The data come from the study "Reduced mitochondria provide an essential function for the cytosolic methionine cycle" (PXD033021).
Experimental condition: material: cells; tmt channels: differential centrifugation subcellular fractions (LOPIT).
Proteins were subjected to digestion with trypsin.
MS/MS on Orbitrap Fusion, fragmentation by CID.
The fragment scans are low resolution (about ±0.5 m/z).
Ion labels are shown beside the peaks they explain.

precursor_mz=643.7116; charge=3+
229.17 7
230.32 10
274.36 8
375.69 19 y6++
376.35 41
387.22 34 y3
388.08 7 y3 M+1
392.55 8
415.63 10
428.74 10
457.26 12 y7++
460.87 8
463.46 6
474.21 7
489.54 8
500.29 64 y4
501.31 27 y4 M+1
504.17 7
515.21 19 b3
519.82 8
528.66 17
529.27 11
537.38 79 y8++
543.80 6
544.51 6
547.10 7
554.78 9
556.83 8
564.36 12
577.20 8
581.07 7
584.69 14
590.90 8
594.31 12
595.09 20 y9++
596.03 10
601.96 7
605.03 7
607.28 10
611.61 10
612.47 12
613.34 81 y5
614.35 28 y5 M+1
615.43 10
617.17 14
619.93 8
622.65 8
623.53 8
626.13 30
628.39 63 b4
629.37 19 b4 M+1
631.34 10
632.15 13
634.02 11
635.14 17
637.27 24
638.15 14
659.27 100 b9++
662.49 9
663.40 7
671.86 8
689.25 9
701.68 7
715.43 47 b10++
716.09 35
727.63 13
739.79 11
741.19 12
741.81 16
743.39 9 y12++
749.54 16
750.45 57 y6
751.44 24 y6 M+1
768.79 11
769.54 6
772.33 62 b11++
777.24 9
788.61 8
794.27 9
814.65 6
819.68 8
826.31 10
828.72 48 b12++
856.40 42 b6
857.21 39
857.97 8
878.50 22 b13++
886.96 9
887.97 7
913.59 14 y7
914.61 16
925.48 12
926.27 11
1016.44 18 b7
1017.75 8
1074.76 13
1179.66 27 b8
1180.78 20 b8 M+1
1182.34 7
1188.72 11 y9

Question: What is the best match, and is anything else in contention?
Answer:
* (tmt)-LTALLDC(cam)YHLLLVR, high

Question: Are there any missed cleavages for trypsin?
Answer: Count: 0.

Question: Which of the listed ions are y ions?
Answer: y3, y4, y5, y6, y7, y8, y9 and y12.

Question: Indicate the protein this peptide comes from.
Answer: Ribosomal biogenesis protein LAS1L (PAPYR_1879, A0ABQ8URH3), residues 168 to 181.